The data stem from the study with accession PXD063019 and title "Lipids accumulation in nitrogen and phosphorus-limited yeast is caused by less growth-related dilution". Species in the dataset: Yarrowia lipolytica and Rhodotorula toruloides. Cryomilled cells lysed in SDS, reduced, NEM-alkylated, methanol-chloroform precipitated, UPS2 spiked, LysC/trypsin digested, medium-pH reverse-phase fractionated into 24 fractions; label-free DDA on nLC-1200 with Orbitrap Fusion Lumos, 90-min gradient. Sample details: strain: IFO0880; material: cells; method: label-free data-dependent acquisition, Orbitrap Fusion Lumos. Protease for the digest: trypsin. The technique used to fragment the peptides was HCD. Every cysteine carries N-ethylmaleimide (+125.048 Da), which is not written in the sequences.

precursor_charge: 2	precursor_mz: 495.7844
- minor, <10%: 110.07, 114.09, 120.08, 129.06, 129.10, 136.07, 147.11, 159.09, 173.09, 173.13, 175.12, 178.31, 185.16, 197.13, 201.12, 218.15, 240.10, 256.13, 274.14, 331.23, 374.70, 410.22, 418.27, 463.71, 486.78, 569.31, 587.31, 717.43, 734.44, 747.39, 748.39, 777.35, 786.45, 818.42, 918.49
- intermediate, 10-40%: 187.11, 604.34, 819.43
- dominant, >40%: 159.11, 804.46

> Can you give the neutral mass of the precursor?
Evaluating 2 × (m/z − 1.00728) gives 989.554 Da.

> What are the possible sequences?
SVSLWSLAK, 0.99

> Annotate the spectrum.
y1-H2O+ 129.10, y1+ 147.11, imm W 159.09, a2+ 159.11, b2+ 187.11, y2-NH3+ 201.12, y2+ 218.15, b3-H2O+ 256.13, b3+ 274.14, y3+ 331.23, y4+ 418.27, parent-H2O++ 486.78, y5+ 604.34, y6+ 717.43, y7-H2O+ 786.45, y7+ 804.46

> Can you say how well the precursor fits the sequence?
Expected m/z 495.7846; deviation -0.3 ppm.

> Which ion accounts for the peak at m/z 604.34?
The identity of the m/z 604.34 peak is y5+: the last 5 residues (WSLAK), charge 1+.